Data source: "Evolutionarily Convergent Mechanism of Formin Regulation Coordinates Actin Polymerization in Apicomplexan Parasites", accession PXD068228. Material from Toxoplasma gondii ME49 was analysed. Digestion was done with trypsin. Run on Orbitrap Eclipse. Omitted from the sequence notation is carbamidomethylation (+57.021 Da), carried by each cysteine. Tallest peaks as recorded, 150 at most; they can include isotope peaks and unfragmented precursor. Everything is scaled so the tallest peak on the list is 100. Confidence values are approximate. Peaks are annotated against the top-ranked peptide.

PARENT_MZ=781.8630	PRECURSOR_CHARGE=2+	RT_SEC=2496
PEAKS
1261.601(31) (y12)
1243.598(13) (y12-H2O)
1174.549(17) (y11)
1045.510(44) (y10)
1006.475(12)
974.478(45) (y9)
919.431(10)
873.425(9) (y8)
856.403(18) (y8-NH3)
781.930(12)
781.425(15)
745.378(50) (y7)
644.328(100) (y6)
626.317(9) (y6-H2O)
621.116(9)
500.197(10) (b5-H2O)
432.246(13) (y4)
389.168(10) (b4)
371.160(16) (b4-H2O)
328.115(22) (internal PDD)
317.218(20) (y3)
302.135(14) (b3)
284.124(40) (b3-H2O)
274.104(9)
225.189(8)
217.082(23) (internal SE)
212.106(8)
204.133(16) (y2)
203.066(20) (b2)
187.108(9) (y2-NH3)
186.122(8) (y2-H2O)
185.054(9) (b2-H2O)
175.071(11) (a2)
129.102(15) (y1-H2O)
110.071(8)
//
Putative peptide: DSVSEATQTPDDLGK (confidence 99%)
Precursor error: +0.4 ppm; Explained intensity: 87%; Backbone bonds with an ion: 11 of 14; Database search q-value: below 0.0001; Precursor neutral mass: 1561.711 Da; Residues the ladder does not order: D1-S2, P10-D11, G14-K15